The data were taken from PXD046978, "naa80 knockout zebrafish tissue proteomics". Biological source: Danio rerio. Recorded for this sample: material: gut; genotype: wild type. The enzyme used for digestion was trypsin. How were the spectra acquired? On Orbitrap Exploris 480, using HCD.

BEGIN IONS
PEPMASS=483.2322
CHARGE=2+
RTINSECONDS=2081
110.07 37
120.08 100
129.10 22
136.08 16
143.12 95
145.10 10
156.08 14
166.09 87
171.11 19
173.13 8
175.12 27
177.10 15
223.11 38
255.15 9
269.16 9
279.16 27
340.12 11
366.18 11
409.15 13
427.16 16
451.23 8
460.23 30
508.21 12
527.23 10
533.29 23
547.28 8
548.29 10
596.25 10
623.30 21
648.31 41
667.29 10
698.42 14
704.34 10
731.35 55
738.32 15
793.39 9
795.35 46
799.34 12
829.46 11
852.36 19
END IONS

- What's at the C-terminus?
  R = arginine.

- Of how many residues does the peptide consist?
  8 residues.

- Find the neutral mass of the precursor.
  A neutral mass of 964.450 Da follows from (m/z − 1.00728) × 2.

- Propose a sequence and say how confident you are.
  GIM[Oxidation]DC[Carbamidomethyl]VVR
Estimated confidence: 98%

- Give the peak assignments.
  143.12 -> a2, 171.11 -> b2, 175.12 -> y1, 451.23 -> parent-64^2, 533.29 -> y4, 648.31 -> y5, 731.35 -> y6-64, 795.35 -> y6

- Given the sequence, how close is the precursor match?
  The error is +2.9 ppm, given a calculated m/z of 483.2308.

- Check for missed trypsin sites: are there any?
  None were missed.

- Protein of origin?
  ADP/ATP translocase (slc25a5, Q8JHI0), residues 53 to 60.